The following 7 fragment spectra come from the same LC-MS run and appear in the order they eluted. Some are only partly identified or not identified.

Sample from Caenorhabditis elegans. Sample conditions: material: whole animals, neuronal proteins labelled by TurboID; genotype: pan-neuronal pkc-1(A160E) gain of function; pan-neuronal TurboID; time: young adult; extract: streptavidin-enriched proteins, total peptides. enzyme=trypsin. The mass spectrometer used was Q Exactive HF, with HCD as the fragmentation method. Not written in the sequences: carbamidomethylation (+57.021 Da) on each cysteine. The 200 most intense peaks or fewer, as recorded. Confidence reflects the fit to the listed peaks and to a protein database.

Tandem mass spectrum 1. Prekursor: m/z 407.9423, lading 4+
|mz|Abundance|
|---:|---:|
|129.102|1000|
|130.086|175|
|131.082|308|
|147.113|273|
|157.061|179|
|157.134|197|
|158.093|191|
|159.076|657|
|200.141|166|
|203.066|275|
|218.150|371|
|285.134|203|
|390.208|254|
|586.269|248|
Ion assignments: y1-H2O+ (129.10), b2+ (159.08), y2+ (218.15), a2+ (131.08), SD internal (203.07), y1+ (147.11), y11++ (586.27), y1-NH3+ (130.09), y2-H2O+ (200.14)
Suggested sequence: ASDALDSAQKHGDDAK
Confidence: 0.85
Competing matches: other (0.15)
Chemical formula: C65H105N21O28
Calculated monoisotopic mass: 1627.7438 Da
Bonds covered: 4 of 15
Protein match: Plant Late Embryo Abundant (LEA) related (lea-1, H2FLL1)
Precursor neutral mass: 1627.740 Da
Order not fixed by the main ion series: A1-S2, D3-L5, D6-D14

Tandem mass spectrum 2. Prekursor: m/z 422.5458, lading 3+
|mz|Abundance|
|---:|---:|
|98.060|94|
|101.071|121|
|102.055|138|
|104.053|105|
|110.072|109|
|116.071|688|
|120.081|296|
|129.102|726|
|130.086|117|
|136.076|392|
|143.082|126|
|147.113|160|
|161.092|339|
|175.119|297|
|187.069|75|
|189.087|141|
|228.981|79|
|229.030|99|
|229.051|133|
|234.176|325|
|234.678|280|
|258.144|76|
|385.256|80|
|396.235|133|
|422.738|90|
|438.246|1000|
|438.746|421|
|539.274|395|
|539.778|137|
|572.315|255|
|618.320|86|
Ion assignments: y8++ (438.25), y8++ iso1 (438.75), y10++ (539.27), a2+ (161.09), y1+ (175.12), immonium F (120.08), y6+ (572.32), b2+ (189.09), y10++ iso1 (539.78), RPAA internal (396.24), AA internal (143.08)
Suggested sequence: STSDFRPAASAR
Confidence: 0.85
Competing matches: other (0.15)
Chemical formula: C52H84N18O19
Calculated monoisotopic mass: 1264.6160 Da
Bonds covered: 4 of 11
Protein match: Syntaxin-binding protein 1 (uncp-18, O44412)
Precursor neutral mass: 1264.616 Da
Order not fixed by the main ion series: S1-T2, S3-D4, F5-R6, P7-A11

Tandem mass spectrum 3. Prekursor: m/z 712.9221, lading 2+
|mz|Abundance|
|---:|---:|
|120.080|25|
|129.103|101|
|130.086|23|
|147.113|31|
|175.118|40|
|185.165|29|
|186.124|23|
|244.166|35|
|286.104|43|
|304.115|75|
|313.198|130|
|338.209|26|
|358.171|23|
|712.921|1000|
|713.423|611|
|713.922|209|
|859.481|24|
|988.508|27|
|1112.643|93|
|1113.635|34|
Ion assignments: nothing assigned
Suggested sequence: unassigned
Precursor neutral mass: 1423.830 Da

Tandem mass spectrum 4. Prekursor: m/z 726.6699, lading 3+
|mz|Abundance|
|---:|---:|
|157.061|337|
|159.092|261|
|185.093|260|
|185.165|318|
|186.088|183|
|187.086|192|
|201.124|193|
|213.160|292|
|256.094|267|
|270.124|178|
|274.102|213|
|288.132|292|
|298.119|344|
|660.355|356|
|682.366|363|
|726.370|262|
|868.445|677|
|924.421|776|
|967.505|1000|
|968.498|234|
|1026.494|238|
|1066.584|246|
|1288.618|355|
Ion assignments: y5+ (660.36), y10+ (1288.62), b2-H2O+ (298.12), a2+ (288.13), TDG-H2O internal (256.09), immonium W (159.09), y8+ (1026.49), TDG internal (274.10)
Suggested sequence: EWTTTDGVYVNDHPMWVK
Confidence: 0.60
Competing matches: other (0.40)
Precursor neutral mass: 2176.988 Da

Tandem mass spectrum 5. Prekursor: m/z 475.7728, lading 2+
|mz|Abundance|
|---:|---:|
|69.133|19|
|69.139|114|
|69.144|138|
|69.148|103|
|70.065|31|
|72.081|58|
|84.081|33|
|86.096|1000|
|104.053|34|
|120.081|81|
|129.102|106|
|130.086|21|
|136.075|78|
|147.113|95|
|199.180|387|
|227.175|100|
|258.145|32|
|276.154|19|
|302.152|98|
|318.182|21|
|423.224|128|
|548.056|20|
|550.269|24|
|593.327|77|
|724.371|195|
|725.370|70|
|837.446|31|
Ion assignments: nothing assigned
Suggested sequence: not identified
Precursor neutral mass: 949.531 Da

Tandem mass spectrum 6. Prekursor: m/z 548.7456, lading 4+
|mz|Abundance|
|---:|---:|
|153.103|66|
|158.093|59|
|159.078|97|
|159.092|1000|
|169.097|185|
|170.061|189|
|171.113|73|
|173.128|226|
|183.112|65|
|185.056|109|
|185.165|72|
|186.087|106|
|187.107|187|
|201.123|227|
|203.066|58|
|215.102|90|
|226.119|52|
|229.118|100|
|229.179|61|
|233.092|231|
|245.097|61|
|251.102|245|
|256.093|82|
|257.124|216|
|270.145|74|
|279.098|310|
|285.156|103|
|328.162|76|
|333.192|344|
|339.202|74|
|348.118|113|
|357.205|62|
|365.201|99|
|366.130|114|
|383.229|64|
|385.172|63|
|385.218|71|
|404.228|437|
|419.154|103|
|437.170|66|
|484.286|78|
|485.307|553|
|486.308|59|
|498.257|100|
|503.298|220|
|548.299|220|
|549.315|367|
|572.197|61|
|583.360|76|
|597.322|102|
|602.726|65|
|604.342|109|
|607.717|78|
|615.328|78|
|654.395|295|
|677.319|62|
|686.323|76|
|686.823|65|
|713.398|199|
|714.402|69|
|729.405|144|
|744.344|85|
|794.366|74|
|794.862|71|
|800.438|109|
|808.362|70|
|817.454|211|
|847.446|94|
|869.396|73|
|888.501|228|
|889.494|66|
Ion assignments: nothing assigned
Suggested sequence: not identified
Precursor neutral mass: 2190.953 Da

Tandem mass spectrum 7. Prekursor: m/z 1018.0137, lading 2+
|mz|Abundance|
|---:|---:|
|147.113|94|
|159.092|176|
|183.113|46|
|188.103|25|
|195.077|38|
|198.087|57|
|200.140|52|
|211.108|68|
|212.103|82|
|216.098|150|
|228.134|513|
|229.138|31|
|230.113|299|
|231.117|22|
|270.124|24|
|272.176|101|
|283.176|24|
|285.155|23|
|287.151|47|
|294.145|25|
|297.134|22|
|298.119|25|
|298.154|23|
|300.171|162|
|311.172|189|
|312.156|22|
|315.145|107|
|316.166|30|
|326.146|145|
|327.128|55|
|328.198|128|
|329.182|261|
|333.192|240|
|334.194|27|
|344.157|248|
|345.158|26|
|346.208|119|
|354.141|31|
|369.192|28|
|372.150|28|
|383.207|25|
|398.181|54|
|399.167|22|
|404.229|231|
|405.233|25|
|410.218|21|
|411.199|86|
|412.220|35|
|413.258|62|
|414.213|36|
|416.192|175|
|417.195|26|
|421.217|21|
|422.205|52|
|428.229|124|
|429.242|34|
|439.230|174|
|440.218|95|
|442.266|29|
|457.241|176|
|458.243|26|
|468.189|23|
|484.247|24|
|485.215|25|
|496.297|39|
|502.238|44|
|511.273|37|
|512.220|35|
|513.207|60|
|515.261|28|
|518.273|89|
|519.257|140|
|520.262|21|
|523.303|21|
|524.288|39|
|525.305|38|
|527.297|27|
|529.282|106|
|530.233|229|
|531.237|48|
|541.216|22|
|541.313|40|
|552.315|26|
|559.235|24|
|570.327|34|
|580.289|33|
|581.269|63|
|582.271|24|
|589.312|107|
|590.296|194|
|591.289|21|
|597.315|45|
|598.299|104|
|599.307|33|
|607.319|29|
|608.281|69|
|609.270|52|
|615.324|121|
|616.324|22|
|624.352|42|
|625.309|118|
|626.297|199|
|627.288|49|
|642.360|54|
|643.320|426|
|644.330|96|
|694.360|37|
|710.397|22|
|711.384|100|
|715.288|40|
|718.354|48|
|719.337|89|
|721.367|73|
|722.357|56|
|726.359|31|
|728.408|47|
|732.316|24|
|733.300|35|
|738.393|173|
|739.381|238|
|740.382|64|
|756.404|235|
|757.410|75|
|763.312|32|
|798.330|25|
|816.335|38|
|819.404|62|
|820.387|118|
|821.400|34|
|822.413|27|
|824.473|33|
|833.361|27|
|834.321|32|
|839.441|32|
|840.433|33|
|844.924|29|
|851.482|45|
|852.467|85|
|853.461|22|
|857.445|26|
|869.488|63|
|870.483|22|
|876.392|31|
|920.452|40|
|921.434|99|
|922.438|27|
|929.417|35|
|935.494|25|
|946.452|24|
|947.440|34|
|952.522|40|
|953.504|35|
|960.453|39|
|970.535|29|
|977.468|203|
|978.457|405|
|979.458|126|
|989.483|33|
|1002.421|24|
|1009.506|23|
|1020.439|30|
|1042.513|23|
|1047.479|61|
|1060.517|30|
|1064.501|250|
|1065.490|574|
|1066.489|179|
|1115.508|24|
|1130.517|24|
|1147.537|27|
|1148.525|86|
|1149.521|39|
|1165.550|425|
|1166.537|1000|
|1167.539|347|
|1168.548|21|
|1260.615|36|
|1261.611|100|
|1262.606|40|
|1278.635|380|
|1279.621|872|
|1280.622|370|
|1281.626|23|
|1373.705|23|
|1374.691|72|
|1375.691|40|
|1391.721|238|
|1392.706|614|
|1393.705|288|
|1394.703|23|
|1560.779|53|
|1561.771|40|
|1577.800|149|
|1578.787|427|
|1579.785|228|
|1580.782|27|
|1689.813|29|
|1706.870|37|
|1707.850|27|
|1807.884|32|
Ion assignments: nothing assigned
Suggested sequence: not identified
Precursor neutral mass: 2034.013 Da
Several fragments fit a peptide of similar m/z: INTQWLLTSGTTEANAWK, charge 2, m/z 1017.52; its peaks: y1+ (147.11), b2+ (228.13), b3+ (329.18), y2+ (333.19), y3+ (404.23), b4+ (457.24), y4+ (518.27), y5+ (589.31), b5+ (643.32), y6+ (718.35), b6+ (756.40), y7+ (819.40), b7+ (869.49), y8+ (920.45), b8+ (970.54), y9+ (977.47), y10+ (1064.50), y11+ (1165.55), y12+ (1278.64), y13+ (1391.72), y14+ (1577.80)